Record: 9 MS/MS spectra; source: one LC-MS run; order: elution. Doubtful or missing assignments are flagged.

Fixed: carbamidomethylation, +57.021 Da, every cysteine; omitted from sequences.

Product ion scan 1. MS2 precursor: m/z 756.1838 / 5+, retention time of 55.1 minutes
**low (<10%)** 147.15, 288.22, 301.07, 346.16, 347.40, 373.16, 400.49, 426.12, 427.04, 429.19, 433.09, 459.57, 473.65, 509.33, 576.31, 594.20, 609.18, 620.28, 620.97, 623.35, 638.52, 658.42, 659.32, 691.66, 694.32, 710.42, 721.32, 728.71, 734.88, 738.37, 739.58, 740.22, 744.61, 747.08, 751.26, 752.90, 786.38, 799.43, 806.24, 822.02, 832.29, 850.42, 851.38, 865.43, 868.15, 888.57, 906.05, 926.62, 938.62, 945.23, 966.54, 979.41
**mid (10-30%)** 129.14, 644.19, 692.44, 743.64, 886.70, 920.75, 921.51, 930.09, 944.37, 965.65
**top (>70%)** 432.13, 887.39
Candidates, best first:
1. KKAEVTAAM(+15.99)ATPARPGTTEDATERPLQDEPPAAGPGK with an M+1 precursor: 0.85
Calculated monoisotopic mass: 3774.8847 Da
Explained intensity: 17%
Backbone bonds with an ion: 8 of 36
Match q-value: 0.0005
Observed mass: 3775.883 Da (M+1 peak)
Residues whose order the peaks leave open: K1-A8, T11-A13, R14-Q27, D28-E29, P30-G34, P35-G36
Fragment assignments:
mz,ion
129.14,y1-18 or b2(2+)
147.15,y1
301.07,y3
473.65,b9(2+)
644.19,b13(2+)
694.32,y8
710.42,b7-18
799.43,b8
920.75,y27(3+)
938.62,y10
944.37,y28(3+)

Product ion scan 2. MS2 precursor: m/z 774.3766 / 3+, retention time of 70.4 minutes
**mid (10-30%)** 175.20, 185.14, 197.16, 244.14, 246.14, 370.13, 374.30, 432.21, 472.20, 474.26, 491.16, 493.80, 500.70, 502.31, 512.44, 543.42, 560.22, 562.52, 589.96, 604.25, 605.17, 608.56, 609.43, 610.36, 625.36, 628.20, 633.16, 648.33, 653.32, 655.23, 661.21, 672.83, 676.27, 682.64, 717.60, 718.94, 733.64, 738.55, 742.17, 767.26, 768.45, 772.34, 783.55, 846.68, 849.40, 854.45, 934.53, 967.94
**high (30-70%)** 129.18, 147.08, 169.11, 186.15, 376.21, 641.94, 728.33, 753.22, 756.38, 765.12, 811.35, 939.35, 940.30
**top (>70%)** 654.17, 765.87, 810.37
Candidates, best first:
1. GQTTGKGPPQSPVFEGVYN(+0.98)NSR: 0.95
Calculated monoisotopic mass: 2320.1084 Da
Explained intensity: 42%
Backbone bonds with an ion: 11 of 21
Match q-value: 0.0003
Observed mass: 2320.108 Da
Residues whose order the peaks leave open: G1-Q2, G5-G7, P8-S11, P12-F14, N20-S21
Fragment assignments:
mz,ion
175.20,y1
186.15,b2
244.14,y2-18
370.13,b4-18
376.21,y3
491.16,y4
641.94,y11(2+)
654.17,y5
655.23,y5 isotope
753.22,y6
756.38,b15(2+)
768.45,prec-18(3+)
810.37,y7
811.35,y7 isotope
846.68,y15(2+)
934.53,b10-18
939.35,y8
940.30,y8 isotope
967.94,y18(2+)

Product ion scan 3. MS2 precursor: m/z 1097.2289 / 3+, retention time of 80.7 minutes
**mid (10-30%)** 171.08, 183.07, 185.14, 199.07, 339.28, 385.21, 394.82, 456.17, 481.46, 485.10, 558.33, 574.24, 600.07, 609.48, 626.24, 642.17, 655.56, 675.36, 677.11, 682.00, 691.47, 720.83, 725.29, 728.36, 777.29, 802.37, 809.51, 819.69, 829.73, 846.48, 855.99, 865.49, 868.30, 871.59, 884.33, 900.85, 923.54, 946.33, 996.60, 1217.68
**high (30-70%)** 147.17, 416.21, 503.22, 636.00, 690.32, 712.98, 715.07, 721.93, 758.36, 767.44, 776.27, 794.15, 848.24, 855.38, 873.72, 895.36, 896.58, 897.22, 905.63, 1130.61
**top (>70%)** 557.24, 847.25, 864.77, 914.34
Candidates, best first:
1. VRLSTPLQTNCTASESVVQSPSVATTASPATK with an M+1 precursor: 0.98
Calculated monoisotopic mass: 3287.6667 Da
Explained intensity: 42%
Backbone bonds with an ion: 19 of 31
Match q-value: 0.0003
Observed mass: 3288.665 Da (M+1 peak)
Residues whose order the peaks leave open: V1-L3, P6-L7, N10-C11, T12-A13, S14-S16, V17-Q19, P21-S22, P29-T31
Fragment assignments:
mz,ion
147.17,y1
185.14,b3(2+)
416.21,y4
456.17,b4
503.22,y5
557.24,b5
558.33,b5 isotope
574.24,y6
609.48,y13(2+)
636.00,b11(2+)
675.36,y7
721.93,b13(2+)
767.44,b7
776.27,y8
847.25,y9
848.24,y9 isotope
871.59,y18-18(2+)
873.72,b16(2+)
895.36,b8
946.33,y10
996.60,b9
1130.61,y12
1217.68,y13

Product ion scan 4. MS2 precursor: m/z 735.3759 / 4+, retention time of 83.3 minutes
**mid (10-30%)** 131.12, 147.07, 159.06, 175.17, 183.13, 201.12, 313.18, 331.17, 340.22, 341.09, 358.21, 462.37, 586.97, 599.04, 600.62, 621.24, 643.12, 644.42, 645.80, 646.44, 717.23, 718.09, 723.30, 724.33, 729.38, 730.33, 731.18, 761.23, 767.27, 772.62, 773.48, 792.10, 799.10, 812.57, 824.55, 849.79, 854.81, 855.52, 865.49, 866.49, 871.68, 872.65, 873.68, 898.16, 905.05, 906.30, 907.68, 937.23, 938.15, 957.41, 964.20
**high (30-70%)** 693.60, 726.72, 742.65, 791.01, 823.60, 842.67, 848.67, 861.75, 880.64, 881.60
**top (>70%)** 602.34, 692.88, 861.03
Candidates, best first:
1. QAGTPLAEDQDQSLVPDKEGVKELVDR with an M+1 precursor: 0.99
Calculated monoisotopic mass: 2936.4727 Da
Explained intensity: 34%
Backbone bonds with an ion: 12 of 26
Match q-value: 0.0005
Observed mass: 2937.474 Da (M+1 peak)
Residues whose order the peaks leave open: Q1-T4, P5-L6, D9-Q10, D11-Q12, K18-D26
Fragment assignments:
mz,ion
175.17,y1
183.13,b2-17
340.22,b4-18
341.09,b4-17
358.21,b4
586.97,y10(2+)
621.24,b7-18
644.42,y11(2+)
692.88,y12(2+)
724.33,y19(3+)
742.65,y13(2+)
767.27,y20(3+)
791.01,y21(3+)
799.10,y14(2+)
842.67,y15(2+)
861.03,y23(3+)
865.49,b9-18
964.20,y17(2+)

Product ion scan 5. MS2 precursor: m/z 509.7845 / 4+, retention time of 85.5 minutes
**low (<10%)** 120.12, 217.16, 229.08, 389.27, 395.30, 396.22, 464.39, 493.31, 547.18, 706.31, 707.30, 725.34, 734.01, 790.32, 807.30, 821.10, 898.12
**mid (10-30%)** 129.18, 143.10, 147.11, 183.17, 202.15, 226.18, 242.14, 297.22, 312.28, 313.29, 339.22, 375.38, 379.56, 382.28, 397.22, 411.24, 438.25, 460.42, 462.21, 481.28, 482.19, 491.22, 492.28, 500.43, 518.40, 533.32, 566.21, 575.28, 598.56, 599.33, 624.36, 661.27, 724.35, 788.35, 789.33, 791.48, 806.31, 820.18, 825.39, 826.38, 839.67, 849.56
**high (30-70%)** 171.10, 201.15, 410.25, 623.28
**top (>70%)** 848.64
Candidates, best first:
1. LGAVGGN(+0.98)GFKVPLTTPHLEK: 0.95
Calculated monoisotopic mass: 2035.1102 Da
Explained intensity: 35%
Backbone bonds with an ion: 11 of 19
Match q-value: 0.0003
Observed mass: 2035.109 Da
Residues whose order the peaks leave open: L1-G2, G8-L13, P16-H17, L18-E19
Fragment assignments:
mz,ion
120.12,F immonium
143.10,a2
147.11,y1
171.10,b2
242.14,b3
389.27,y3
623.28,y5
624.36,y5 isotope
706.31,y6-18
724.35,y6
725.34,y6 isotope
734.01,y13(2+)
791.48,y14(2+)
820.18,y15(2+)
825.39,y7
826.38,y7 isotope
848.64,y16(2+)
898.12,y17(2+)

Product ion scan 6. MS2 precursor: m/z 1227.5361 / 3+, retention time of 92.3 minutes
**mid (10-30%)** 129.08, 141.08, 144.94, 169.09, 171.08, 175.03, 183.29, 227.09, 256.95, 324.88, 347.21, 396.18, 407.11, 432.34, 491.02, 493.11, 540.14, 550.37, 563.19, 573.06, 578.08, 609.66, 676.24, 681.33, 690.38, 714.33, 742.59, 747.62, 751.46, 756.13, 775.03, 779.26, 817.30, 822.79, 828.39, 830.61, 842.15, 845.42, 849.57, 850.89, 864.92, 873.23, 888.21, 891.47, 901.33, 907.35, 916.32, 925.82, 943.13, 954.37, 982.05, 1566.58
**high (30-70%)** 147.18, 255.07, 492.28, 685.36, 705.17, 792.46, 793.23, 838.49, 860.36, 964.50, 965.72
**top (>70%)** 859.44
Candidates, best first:
1. KDTSPFSQNM(+15.99)FCSGDPAVQQDACQGDSGGVFAVR with an M+1 precursor: 0.85
Calculated monoisotopic mass: 3678.5773 Da
Explained intensity: 22%
Backbone bonds with an ion: 10 of 33
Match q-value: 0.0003
Observed mass: 3679.586 Da (M+1 peak)
Residues whose order the peaks leave open: K1-S4, P5-F6, S7-Q8, N9-Q19, Q20-Q24, S27-G28, G29-V30, F31-V33
Fragment assignments:
mz,ion
175.03,y1
227.09,b2-17
324.88,y6(2+)
432.34,b4
492.28,y4
493.11,y4 isotope
676.24,b6
792.46,y8
891.47,b8
907.35,y9
964.50,y10
1566.58,y15

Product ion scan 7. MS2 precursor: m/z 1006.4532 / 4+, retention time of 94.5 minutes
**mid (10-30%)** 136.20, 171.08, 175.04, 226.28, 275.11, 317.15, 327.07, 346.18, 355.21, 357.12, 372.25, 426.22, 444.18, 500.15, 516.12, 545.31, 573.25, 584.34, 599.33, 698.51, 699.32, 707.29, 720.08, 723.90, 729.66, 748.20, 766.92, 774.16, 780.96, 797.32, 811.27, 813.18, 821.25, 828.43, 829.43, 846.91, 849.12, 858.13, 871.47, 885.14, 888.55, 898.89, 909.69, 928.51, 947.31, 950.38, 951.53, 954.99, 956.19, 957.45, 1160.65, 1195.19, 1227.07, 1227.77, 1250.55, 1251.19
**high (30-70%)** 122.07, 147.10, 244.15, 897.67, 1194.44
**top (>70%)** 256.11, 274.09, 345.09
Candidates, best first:
1. SSVAVTN(+0.98)GGVEHDLDQIDYIDSCTTEEEENDVKQPK: 0.70
2. SSVAVTNGGVEHDLDQ(+0.98)IDYIDSCTTEEEENDVKQPK: 0.05
3. SSVAVTNGGVEHDLDQIDYIDSCTTEEEEN(+0.98)DVKQPK: 0.05
The site of the modification is ambiguous.
Observed mass: 4021.784 Da
Fragment assignments (first sequence):
mz,ion
147.10,y1
175.04,b2
244.15,y2
256.11,b3-18
274.09,b3
317.15,a4
327.07,b4-18
345.09,b4
372.25,y3
426.22,b5-18
444.18,b5
500.15,y4
545.31,b6
599.33,y5
828.43,y7
897.67,y15(2+)
954.99,y16(2+)
957.45,y8

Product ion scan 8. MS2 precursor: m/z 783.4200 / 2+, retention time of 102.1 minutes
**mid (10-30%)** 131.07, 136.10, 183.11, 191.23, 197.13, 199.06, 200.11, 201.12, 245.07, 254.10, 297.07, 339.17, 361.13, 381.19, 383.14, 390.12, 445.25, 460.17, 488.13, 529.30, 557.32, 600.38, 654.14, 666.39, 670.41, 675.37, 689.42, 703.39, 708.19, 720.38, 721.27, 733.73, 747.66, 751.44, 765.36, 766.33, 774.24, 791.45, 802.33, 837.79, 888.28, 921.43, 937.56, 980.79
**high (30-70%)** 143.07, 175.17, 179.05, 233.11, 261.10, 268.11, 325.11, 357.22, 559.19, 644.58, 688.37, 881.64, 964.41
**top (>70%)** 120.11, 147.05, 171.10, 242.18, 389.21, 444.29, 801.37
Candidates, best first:
1. FIQVNYLEN(+0.98)GIVR: 0.95
Calculated monoisotopic mass: 1564.8249 Da
Explained intensity: 38%
Backbone bonds with an ion: 9 of 12
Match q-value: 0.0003
Observed mass: 1564.825 Da
Residues whose order the peaks leave open: F1-I2, G10-V12
Fragment assignments:
mz,ion
136.10,Y immonium
175.17,y1
233.11,a2
261.10,b2
361.13,a3
389.21,b3
390.12,b3 isotope
444.29,y4
445.25,y4 isotope
460.17,a4
488.13,b4
559.19,y5
688.37,y6
689.42,y6 isotope
765.36,b6
774.24,prec-18(2+)
801.37,y7
802.33,y7 isotope
964.41,y8

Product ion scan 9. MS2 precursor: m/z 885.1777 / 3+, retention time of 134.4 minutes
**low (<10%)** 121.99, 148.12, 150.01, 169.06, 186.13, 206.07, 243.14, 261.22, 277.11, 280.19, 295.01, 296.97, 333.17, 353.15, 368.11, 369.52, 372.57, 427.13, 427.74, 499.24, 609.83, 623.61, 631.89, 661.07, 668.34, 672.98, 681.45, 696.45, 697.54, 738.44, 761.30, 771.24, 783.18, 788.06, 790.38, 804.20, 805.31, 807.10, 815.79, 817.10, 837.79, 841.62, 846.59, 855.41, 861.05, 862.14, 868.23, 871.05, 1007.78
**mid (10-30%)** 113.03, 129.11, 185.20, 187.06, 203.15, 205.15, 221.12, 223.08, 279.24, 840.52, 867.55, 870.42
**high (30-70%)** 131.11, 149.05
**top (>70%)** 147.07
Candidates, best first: no reliable match
Observed mass: 2652.511 Da

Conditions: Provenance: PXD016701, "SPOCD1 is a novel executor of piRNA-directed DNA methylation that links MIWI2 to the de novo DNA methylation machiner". Sampled organism(s): Mus musculus. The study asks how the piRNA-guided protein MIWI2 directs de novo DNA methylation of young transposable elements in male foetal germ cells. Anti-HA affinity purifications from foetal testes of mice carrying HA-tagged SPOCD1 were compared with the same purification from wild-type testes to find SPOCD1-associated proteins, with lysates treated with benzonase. Recorded for this sample: material: foetal testis; time: embryonic day 16.5; genotype: wild type; treatment: benzonase; extract: anti-HA immunoprecipitation. Digestion was done with trypsin. Data were collected with HCD fragmentation on Orbitrap Fusion Lumos. MS2 resolution: low (0.5 m/z tolerance).